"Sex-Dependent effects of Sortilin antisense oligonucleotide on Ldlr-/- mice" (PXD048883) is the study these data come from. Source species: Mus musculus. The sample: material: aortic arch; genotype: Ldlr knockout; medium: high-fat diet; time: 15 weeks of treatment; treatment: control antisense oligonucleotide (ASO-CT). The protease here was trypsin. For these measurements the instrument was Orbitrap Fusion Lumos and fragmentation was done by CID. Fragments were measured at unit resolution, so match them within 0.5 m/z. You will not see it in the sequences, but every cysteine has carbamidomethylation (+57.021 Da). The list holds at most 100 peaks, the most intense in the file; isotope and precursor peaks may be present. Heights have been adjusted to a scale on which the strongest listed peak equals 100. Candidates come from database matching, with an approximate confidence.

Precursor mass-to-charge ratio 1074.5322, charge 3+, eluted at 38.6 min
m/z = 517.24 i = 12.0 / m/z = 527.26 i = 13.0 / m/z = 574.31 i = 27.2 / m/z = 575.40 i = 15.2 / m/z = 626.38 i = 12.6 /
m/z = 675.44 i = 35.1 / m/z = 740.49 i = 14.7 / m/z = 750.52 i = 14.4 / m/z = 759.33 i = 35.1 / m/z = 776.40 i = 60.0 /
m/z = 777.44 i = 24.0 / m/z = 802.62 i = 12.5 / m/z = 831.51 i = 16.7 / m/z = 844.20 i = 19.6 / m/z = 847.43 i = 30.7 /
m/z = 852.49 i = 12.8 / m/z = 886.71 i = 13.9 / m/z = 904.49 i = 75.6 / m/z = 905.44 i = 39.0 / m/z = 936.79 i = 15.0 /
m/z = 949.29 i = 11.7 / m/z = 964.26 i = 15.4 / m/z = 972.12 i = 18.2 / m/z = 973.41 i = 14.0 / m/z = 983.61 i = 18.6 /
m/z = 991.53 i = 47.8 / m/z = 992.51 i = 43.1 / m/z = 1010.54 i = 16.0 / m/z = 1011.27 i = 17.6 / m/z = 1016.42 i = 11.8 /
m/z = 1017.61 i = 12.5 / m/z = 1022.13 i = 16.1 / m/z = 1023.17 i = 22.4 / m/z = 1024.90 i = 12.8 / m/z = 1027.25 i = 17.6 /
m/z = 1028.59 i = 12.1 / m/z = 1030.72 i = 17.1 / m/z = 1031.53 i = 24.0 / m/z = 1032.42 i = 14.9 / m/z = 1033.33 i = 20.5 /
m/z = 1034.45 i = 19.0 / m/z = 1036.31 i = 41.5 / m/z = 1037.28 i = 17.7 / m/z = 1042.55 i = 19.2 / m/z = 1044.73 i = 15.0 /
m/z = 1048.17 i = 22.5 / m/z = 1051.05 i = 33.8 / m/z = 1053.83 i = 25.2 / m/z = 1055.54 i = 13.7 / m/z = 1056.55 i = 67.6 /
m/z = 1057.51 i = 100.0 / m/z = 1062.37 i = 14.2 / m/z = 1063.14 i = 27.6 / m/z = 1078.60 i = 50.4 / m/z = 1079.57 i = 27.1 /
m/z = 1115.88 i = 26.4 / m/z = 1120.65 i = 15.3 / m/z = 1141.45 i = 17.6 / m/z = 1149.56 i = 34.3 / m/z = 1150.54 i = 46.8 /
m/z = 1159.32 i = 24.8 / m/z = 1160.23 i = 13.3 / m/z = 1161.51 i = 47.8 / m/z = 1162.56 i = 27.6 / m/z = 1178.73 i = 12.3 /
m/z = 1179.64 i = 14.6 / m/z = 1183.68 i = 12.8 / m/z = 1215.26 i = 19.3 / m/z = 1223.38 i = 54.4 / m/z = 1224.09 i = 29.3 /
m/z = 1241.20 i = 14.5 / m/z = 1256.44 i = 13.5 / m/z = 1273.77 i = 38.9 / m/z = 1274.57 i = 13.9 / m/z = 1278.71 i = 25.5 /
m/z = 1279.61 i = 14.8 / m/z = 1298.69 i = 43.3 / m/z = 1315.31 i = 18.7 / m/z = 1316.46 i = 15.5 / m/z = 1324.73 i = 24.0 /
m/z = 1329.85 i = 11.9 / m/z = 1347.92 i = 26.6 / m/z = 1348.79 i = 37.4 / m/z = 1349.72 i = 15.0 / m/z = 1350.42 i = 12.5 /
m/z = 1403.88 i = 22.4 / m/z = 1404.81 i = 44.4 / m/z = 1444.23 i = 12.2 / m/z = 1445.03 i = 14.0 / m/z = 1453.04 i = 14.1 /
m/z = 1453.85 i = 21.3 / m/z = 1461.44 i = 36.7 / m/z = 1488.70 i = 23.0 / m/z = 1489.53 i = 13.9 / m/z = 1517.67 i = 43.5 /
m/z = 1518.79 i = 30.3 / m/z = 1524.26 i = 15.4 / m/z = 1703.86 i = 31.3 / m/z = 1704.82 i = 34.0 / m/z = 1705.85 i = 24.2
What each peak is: y10 904.49; y8 776.40; b24^2+ 1223.38; y12 1078.60; y11 991.53; b22-18^2+ 1150.54; y28^2+ 1404.81; y17 1517.67; y26^2+ 1298.69; y10 13C 905.44; y29^2+ 1461.44; y17^2+ 759.33; y7 675.44; y13 1149.56; y9 847.43; y17 13C 1518.79; y6 574.31; y12 13C 1079.57; y14 1278.71; y8 13C 777.44; b26^2+ 1324.73; b30^2+ 1488.70; b28^2+ 1403.88; b9 983.61; b31^2+ 1524.26; b10 1120.65; y15 1349.72; y14 13C 1279.61; b7 740.49; b5 527.26; b6 626.38; b14^2+ 802.62; b29-18^2+ 1444.23; y5 517.24
Rank 1: TAQIIVNNEHPQ(deam)QETPAAEASSGATTGTVAAR (prob. 35%) or TAQIIVNNEHPQQ(deam)ETPAAEASSGATTGTVAAR (prob. 25%) or TAQIIVNN(deam)EHPQQETPAAEASSGATTGTVAAR (prob. 15%) or TAQIIVN(deam)NEHPQQETPAAEASSGATTGTVAAR (prob. 10%)
Source protein: EGF-containing fibulin-like extracellular matrix protein 1 (Efemp1, Q8BPB5); Species: Mus musculus